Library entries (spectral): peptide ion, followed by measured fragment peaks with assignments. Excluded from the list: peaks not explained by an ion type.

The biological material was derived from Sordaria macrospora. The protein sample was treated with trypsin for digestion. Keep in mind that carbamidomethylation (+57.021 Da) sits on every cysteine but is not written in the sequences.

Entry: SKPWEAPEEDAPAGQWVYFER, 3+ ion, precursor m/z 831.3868
175.119 12% <y1>
216.133 13% <b2>
226.118 11% <y3 2+>
227.102 7% <internal-PE>
256.144 3% <internal-PW-CO>
284.138 11% <internal-PW>
304.161 5% <y2>
354.177 11% <internal-PAGQ>
356.146 4% <internal-PEE>
413.181 10% <internal-PWE>
451.228 11% <y3>
471.172 11% <internal-PEED>
484.216 18% <internal-PWEA>
542.209 9% <internal-PEEDA>
614.292 52% <y4>
699.344 12% <b6>
710.310 3% <internal-PWEAPE>
713.362 42% <y5>
899.438 57% <y6>
925.437 4% <b8>
1027.490 17% <y7>
1084.520 67% <y8>
1155.559 20% <y9>
1169.500 13% <b10>
1223.521 8% <b11-NH3>
1235.580 3% <y10-NH3>
1240.551 22% <b11>
1252.605 100% <y10>
P(correct): 0.99

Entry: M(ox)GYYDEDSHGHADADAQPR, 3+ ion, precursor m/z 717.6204
177.069 12% <a2>
205.064 33% <b2>
255.145 13% <y2-NH3>
272.172 11% <y2>
304.129 18% <b3-CH4SO>
340.133 9% <a3>
368.128 50% <b3>
471.267 44% <y4>
631.286 14% <y12 2+>
657.332 27% <y6>
772.357 22% <y7>
810.833 17% <y15 2+>
843.396 41% <y8>
980.461 16% <y9>
1037.477 45% <y10>
1174.529 18% <y11>
1487.612 9% <y14-H2O>
1505.630 24% <y14>
1765.705 10% <y16-H2O>
1783.724 100% <y16>
P(correct): 0.99

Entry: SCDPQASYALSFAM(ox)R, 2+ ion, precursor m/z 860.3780
175.119 19% <y1>
226.118 63% <internal-PQ>
248.070 18% <b2>
297.155 33% <internal-PQA>
341.146 12% <internal-DPQ>
363.097 38% <b3>
393.192 12% <y3>
412.183 12% <internal-DPQA>
540.261 17% <y4>
563.291 34% <y5-CH4SO>
627.293 59% <y5>
647.330 17% <y12-CH4SO 2+>
659.245 30% <b6>
676.378 20% <y6-CH4SO>
679.330 51% <y12 2+>
740.376 42% <y6>
747.419 32% <y7-CH4SO>
811.412 59% <y7>
910.478 42% <y8-CH4SO>
974.475 52% <y8>
997.507 90% <y9-CH4SO>
1061.509 100% <y9>
1068.551 79% <y10-CH4SO>
1132.545 85% <y10>
1196.599 12% <y11-CH4SO>
1260.595 12% <y11>
1293.655 62% <y12-CH4SO>
1357.655 52% <y12>
1408.680 18% <y13-CH4SO>
1472.678 15% <y13>
P(correct): 0.99

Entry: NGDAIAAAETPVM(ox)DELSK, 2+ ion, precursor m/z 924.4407
172.071 25% <b2>
287.098 55% <b3>
341.108 31% <b4-NH3>
358.135 100% <b4>
443.227 14% <a5>
454.190 15% <b5-NH3>
471.219 16% <b5>
525.233 20% <b6-NH3>
588.229 12% <internal-PVM(ox)DE>
596.270 17% <b7-NH3>
738.333 12% <y6>
870.454 39% <y8-CH4SO>
934.455 57% <y8>
1035.500 29% <y9>
1164.553 24% <y10>
1171.585 15% <y11-CH4SO>
1235.579 44% <y11>
1306.617 46% <y12>
1360.630 11% <y13-NH3>
1377.652 24% <y13>
P(correct): 0.99

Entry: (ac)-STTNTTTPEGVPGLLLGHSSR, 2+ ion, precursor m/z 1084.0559
213.087 2% <b2-H2O>
216.097 5% <internal-TN>
284.123 3% <internal-PEG>
314.134 7% <b3-H2O>
317.146 2% <internal-TTN>
332.144 4% <b3>
349.180 5% <y3>
383.194 3% <internal-PEGV>
418.194 3% <a4>
428.175 6% <b4-H2O>
446.187 4% <b4>
518.800 3% <y10 2+>
529.224 6% <b5-H2O>
543.266 10% <y5>
547.235 18% <b5>
630.272 10% <b6-H2O>
656.348 6% <y6>
709.892 4% <y14 2+>
731.319 25% <b7-H2O>
769.431 6% <y7>
1036.590 82% <y10>
1135.646 4% <y11>
1192.679 15% <y12>
1321.704 4% <y13>
1400.752 5% <y14-H2O>
1418.771 100% <y14>
1519.823 19% <y15>
1620.865 11% <y16>
1721.912 5% <y17>
P(correct): 0.99